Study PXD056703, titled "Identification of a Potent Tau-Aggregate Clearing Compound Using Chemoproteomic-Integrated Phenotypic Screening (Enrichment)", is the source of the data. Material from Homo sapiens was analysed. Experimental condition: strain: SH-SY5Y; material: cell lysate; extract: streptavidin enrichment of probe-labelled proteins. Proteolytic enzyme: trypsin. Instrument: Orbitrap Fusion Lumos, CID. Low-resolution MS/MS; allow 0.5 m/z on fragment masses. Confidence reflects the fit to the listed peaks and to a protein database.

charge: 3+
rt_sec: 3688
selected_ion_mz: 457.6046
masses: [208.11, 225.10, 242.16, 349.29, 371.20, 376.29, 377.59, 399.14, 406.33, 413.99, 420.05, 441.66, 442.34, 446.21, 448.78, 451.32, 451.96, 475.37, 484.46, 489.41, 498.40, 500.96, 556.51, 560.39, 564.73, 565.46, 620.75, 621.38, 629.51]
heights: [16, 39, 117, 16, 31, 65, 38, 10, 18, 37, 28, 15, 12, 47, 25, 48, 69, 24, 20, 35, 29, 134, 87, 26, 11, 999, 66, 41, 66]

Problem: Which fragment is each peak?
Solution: 376.29 y1 +K(tmt), 489.41 y2 +I, 560.39 y3 +A, 451.32 y6++ +FGH, 500.96 y7++ +V, 565.46 y8++ +E, 629.51 y9++ +Q, 242.16 b2 +LQ, 371.20 b3 +E, 498.40 b9++, 556.51 y8-H2O++, 225.10 b2-NH3

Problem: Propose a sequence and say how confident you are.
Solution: LQEVFGHAIK(tmt)
Confidence in the match: high, 99%
Close rivals: -

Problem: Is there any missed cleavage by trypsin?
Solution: It has none.

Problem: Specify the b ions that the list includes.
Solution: b2, b3 and b9.

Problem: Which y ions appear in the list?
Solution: y1, y2, y3, y6, y7, y8 and y9.

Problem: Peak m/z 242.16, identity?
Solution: m/z 242.16 corresponds to b2, i.e. the first 2 residues (LQ), charge 1+.